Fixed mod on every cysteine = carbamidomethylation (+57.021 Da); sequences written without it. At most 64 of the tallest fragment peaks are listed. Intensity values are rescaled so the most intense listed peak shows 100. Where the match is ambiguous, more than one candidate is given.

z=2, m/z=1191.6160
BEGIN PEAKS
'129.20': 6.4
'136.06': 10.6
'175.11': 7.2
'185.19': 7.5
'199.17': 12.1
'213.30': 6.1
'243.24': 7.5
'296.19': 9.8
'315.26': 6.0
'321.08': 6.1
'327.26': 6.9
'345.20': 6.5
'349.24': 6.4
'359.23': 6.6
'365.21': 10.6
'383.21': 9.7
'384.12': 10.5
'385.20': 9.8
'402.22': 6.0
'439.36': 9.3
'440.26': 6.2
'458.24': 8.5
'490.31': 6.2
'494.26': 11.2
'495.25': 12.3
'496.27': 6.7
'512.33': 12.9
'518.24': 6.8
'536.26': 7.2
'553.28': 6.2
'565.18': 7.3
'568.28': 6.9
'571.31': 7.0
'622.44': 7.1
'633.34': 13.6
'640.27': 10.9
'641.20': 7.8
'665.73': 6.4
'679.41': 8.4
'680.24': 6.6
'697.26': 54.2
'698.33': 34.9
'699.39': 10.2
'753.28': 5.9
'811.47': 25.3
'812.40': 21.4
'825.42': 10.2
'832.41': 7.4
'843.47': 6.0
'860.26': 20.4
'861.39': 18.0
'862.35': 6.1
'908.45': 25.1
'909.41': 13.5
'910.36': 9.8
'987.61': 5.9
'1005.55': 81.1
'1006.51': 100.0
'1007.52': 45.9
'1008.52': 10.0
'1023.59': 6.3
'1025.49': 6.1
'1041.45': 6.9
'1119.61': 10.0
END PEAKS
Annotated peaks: y7 811.47, y8 +P 908.45, y9 +P 1005.55, b3 +[Gln->pyro-Glu]-QAL 296.19, b4 +S 383.21, b5 +E 512.33, b6 +Q 640.27, b7 +G 697.26, b8 +Y 860.26, y2-NH3 243.24, y9-H2O 987.61, b4-H2O 365.21, b5-H2O 494.26, b5-NH3 495.25, b7-H2O 679.41, b9-NH3 1006.51, a8 832.41, imm Y 136.06, y8 isotope 909.41, b9-NH3 isotope 1007.52
Ranked matches:
* [Gln->pyro-Glu]-QALSEQGYYLQLPPPPEDLLK (99%)
Calculated monoisotopic mass: 2381.2155 Da; Precursor error: +0.8 ppm; Share of listed intensity explained: 56%; Backbone bonds with an ion: 9 of 20; Observed mass: 2381.217 Da; Stretches of unproven order: Q1-L3, Y9-L12, P15-K21

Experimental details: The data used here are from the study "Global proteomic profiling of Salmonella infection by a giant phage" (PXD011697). Taxonomy: Salmonella phage SPN3US. Recorded for this sample: material: cells; medium: M9CA medium with glucose. The proteins underwent trypsin digestion. Mass spectrometer: Orbitrap Fusion Lumos. Expect fragment mass errors of up to 0.5 m/z.